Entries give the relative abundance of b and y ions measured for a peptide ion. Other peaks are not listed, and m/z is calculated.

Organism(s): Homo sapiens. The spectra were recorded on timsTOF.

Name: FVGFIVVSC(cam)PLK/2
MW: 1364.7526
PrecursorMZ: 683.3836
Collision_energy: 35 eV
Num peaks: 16
247.1441 20 b2+
260.1969 17 y2+
304.1656 36 b3+
357.2496 38 y3+
451.2340 47 b4+
517.2803 31 y4+
564.3181 13 b5+
604.3123 36 y5+
663.3865 15 b6+
703.3807 60 y6+
762.4549 17 b7+
802.4492 100 y7+
915.5332 61 y8+
1009.5176 16 b9+
1062.6016 10 y9+
1119.6230 30 y10+

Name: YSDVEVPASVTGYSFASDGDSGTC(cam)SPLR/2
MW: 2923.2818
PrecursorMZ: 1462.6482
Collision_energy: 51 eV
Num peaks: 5
472.2878 86 y4+
594.2406 100 b5+
693.3090 41 b6+
861.3989 36 b8+
1368.6318 30 b13+

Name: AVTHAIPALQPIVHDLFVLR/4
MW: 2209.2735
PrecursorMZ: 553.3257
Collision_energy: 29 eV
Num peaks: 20
288.2030 30 y2+
387.2714 14 y3+
450.2585 29 y7++
480.2565 31 b5+
499.7927 68 y8++
534.3398 43 y4+
556.3348 24 y9++
593.3406 12 b6+
604.8611 100 y10++
606.8586 37 b12++
647.4239 11 y5+
690.3933 46 b7+
725.4324 43 y12++
761.4305 29 b8+
762.4509 18 y6+
874.5145 11 b9+
899.5098 23 y7+
901.5380 18 y16++
998.5782 17 y8+
1208.7150 15 y10+

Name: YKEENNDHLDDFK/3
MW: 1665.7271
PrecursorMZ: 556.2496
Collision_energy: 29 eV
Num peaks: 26
294.1812 20 y2+
409.2082 32 y3+
421.2082 29 b3+
445.2061 32 y7++
502.2276 100 y8++
515.7148 48 b8++
524.2351 14 y4+
550.2507 50 b4+
559.2491 85 y9++
623.7704 46 y10++
629.7704 37 b10++
637.3192 37 y5+
664.2937 16 b5+
687.2839 25 b11++
688.2917 50 y11++
752.3392 28 y12++
760.8181 25 b12++
774.3781 17 y6+
778.3366 29 b6+
889.4050 8 y7+
893.3635 20 b7+
1003.4479 28 y8+
1030.4225 11 b8+
1117.4908 22 y9+
1246.5334 11 y10+
1375.5760 21 y11+

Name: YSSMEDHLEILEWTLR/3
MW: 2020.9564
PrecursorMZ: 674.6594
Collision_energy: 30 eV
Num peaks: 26
251.1026 51 b2+
389.2507 30 y3+
465.7740 21 y7++
482.1975 23 b8++
546.7188 27 b9++
575.3300 94 y4+
603.2608 44 b10++
655.3668 33 y10++
659.8029 37 b11++
704.3726 89 y5+
712.8802 34 y11++
724.3241 21 b12++
777.4016 23 y12++
817.4567 30 y6+
842.9218 21 y13++
850.3036 34 b7+
886.4378 100 y14++
929.9538 62 y15++
930.5407 13 y7+
963.3876 22 b8+
1059.5834 22 y8+
1092.4303 18 b9+
1172.6674 19 y9+
1205.5143 18 b10+
1424.7533 12 y11+
1447.6410 21 b12+

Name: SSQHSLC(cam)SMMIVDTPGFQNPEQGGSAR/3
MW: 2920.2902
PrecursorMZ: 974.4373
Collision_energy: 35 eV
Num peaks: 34
444.1874 47 b8++
447.2310 60 y5+
509.7077 68 b9++
575.2279 68 b10++
575.2896 44 y6+
631.7700 49 b11++
640.3049 23 b6+
672.8182 39 y13++
681.3041 71 b12++
704.3322 27 y7+
723.3420 74 y14++
789.3415 100 b14++
800.3356 24 b7+
801.3849 32 y8+
830.3897 61 y16++
866.3786 33 b16++
886.9318 55 y17++
915.4279 27 y9+
939.9128 50 b17++
952.4520 32 y18++
1003.9421 48 b18++
1018.4081 21 b9+
1043.4865 50 y10+
1060.9635 45 b19++
1061.4883 36 y20++
1149.4486 33 b10+
1190.5549 33 y11+
1238.0405 36 b22++
1247.5763 24 y12+
1344.6292 19 y13+
1445.6768 19 y14+
1476.6279 31 b13+
1560.7037 22 y15+
1577.6757 15 b14+

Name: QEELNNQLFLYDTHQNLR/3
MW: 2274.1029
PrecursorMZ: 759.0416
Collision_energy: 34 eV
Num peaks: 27
384.7092 100 y6++
387.1510 53 b3+
402.2459 21 y3+
500.2351 26 b4+
523.7543 20 y8++
530.3045 16 y4+
580.2964 13 y9++
614.2780 23 b5+
653.8306 35 y10++
667.3634 17 y5+
710.3726 46 y11++
728.3210 12 b6+
768.4111 14 y6+
774.4019 51 y12++
831.4233 28 y13++
856.3795 14 b7+
883.4380 43 y7+
888.4448 45 y14++
937.4394 19 b15++
944.9869 26 y15++
969.4636 8 b8+
1009.5081 37 y16++
1046.5013 17 y8+
1074.0294 37 y17++
1116.5320 22 b9+
1159.5854 15 y9+
1306.6538 36 y10+

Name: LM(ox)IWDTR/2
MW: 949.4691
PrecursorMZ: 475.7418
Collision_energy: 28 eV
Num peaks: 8
261.1267 10 b2+
276.1666 13 y2+
374.2108 6 b3+
391.1936 11 y3+
577.2729 63 y4+
675.3171 8 b5+
690.3569 100 y5+
837.3923 18 y6+

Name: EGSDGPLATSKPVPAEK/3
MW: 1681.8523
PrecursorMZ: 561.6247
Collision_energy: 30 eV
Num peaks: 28
274.1034 29 b3+
276.1554 45 y2+
320.6869 35 y6++
347.1925 11 y3+
384.7343 32 y7++
389.1303 23 b4+
428.2504 53 y8++
444.2453 50 y4+
446.1518 35 b5+
478.7742 32 y9++
514.2928 100 y10++
543.3137 28 y5+
570.8348 37 y11++
619.3611 76 y12++
640.3665 86 y6+
647.8719 81 y13++
656.2886 23 b7+
705.3854 49 y14++
727.3257 37 b8+
748.9014 34 y15++
768.4614 9 y7+
768.8807 25 b16++
777.4121 31 y16++
855.4935 10 y8+
956.5411 10 y9+
1027.5782 7 y10+
1140.6624 16 y11+
1294.7366 14 y13+

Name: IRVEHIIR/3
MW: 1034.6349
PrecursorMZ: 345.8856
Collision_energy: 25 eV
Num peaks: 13
269.6766 43 y4++
270.1924 43 b2+
288.2030 46 y2+
369.2609 24 b3+
383.7321 35 y6++
401.2871 100 y3+
461.7827 63 y7++
498.3035 70 b4+
538.3460 45 y4+
635.3624 25 b5+
667.3886 19 y5+
748.4464 26 b6+
766.4570 26 y6+